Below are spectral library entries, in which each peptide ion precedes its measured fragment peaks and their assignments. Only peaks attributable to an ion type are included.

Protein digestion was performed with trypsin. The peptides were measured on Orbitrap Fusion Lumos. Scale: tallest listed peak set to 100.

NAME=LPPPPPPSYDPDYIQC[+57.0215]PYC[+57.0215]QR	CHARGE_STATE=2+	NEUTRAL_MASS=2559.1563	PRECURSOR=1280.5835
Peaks
* x=136.075 y=8 [immonium Y]
* x=167.117 y=10 [internal PP-CO]
* x=183.149 y=19 [a2]
* x=195.113 y=22 [internal PP]
* x=211.144 y=14 [b2]
* x=308.196 y=10 [b3]
* x=405.248 y=7 [b4]
* x=463.182 y=9 [internal PSYD]
* x=560.237 y=33 [internal PPSYD]
* x=657.288 y=28 [internal PPPSYD]
* x=723.319 y=9 [y5]
* x=883.345 y=10 [y6]
* x=1078.472 y=26 [y17++]
* x=1124.491 y=6 [y8]
* x=1287.554 y=41 [y9]
* x=1499.643 y=59 [y11]
* x=1500.634 y=61 [y11 iso1]
* x=2058.857 y=100 [y16]
* x=2252.971 y=54 [y18]
* x=2350.025 y=24 [y19]
Posterior probability: 99%